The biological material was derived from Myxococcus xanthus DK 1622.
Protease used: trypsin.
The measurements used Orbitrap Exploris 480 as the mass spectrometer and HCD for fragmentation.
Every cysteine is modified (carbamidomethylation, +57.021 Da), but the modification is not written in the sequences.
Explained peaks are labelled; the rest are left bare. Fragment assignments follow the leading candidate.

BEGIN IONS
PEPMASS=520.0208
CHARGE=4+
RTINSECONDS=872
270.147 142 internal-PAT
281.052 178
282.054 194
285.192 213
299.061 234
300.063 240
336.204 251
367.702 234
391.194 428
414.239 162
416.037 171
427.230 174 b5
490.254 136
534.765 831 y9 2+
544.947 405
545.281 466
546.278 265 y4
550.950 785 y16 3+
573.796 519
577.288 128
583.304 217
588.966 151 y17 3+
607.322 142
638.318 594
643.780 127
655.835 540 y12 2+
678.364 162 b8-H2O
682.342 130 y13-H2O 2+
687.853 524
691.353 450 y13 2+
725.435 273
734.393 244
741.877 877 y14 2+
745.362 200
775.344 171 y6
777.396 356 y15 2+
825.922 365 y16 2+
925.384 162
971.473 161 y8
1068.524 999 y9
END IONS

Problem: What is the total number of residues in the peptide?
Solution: A total of 21 residues.

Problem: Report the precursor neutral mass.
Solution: The calculation (m/z − 1.00728) × 4 returns 2076.054 Da.

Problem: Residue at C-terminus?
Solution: Arginine, R.

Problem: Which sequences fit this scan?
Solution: AGALNPATAGGKPPVNDHYAR
ID confidence: almost certain